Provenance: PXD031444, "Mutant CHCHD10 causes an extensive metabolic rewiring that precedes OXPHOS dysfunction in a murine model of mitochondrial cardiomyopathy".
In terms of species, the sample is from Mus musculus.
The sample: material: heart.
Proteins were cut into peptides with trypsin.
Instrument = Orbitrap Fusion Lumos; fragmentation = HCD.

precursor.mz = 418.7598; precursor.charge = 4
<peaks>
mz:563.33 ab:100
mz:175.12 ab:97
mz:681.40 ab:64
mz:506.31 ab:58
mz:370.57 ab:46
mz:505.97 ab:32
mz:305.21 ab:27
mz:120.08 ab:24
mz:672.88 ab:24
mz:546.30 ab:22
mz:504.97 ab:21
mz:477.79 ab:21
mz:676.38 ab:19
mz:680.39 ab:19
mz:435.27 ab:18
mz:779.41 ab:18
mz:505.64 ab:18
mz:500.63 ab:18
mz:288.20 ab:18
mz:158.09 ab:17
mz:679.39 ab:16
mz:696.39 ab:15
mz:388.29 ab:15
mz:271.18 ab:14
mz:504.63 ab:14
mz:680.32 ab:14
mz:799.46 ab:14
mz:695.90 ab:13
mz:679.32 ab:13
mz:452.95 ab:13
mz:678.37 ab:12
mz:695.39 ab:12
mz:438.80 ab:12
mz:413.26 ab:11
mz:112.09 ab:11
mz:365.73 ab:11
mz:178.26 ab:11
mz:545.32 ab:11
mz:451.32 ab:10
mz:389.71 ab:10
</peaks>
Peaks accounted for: y1 +R 175.12, y2 +L 288.20, y3 +F 435.27, y4 +Q 563.33, y6 +TD 779.41, b4+++ 370.57, b5+++ +Q 413.26, y1-NH3 158.09, y2-NH3 271.18, y4-H2O 545.32, y4-NH3 546.30, b2-NH3++ 438.80, imm. R-NH3 112.09, imm. F 120.08, tag ion 305.21
Top candidate: (+304.21)-RK(+304.21)TDQFLR
Estimated confidence: 99%
PTMs: a TMTpro tag on the N-terminus and a TMTpro tag on K2; Molecular formula: C62[13C]14H128N18[15N]4O19; Error: +1.4 ppm; Bond coverage: 5 of 7; Neutral mass: 1671.010 Da